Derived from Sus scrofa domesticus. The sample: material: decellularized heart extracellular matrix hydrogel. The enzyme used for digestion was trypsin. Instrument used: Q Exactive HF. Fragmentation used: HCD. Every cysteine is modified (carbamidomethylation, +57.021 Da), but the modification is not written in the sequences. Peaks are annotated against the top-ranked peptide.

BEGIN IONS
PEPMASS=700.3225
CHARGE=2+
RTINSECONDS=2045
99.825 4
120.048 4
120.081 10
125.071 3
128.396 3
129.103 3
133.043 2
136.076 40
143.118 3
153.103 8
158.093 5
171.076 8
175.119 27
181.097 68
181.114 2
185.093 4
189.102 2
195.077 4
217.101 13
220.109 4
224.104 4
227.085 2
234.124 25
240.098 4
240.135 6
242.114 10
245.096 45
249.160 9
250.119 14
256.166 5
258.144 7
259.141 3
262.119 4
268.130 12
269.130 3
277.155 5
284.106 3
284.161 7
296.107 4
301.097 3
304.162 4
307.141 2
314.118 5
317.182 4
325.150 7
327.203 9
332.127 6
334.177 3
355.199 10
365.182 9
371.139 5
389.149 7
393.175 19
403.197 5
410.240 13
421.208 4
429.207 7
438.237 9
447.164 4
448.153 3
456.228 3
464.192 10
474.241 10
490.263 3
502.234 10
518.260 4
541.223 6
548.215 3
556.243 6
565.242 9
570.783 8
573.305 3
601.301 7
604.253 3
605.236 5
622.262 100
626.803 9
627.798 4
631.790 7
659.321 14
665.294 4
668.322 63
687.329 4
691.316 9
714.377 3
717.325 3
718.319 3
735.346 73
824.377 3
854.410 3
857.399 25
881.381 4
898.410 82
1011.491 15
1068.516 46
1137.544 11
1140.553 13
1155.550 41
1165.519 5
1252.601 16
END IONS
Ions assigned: y1 (175.119), y2 (304.162), y3 (464.192), y4 (565.242), y5 (622.262), y6 (735.346), y7 (898.410), y8 (1011.491), y9 (1068.516), y10 (1155.550), y11 (1252.601), y11^2 (626.803), b2 (245.096), b3 (332.127), b4 (389.149), b5 (502.234), b6 (665.294), y1-NH3 (158.093), y3-NH3 (447.164), y4-NH3 (548.215), y5-H2O (604.253), y5-NH3 (605.236), y6-NH3 (718.319), y7-NH3 (881.381), y10-H2O (1137.544), b2-CH4SO (181.097), b2-H2O (227.085), b3-CH4SO (268.130), b3-H2O (314.118), b4-CH4SO (325.150), b4-H2O (371.139), b5-CH4SO (438.237), b6-CH4SO (601.301), a1 (120.048), a2 (217.101), a5 (474.241), precursor-CH4SO^2 (668.322), precursor-H2O^2 (691.316), internal-PS (185.093), internal-PSG-H2O (224.104), internal-SGL-H2O (240.135), internal-PSG (242.114), internal-LY-CO (249.160), internal-SGL (258.144), internal-LY (277.155), internal-GLY (334.177), internal-PSGL (355.199), internal-SGLY (421.208), internal-GTCE (448.153), internal-PSGLY (518.260), C(cam) immonium (133.043), Y immonium (136.076)
Sequences that fit:
#1 M(ox)PSGLYLGTCER | 99%
Molecular formula: C58H94N16O20S2
Calculated mass: 1398.6272 Da
Precursor error: +2.3 ppm
Neutral mass: 1398.630 Da
Order taken from the database: none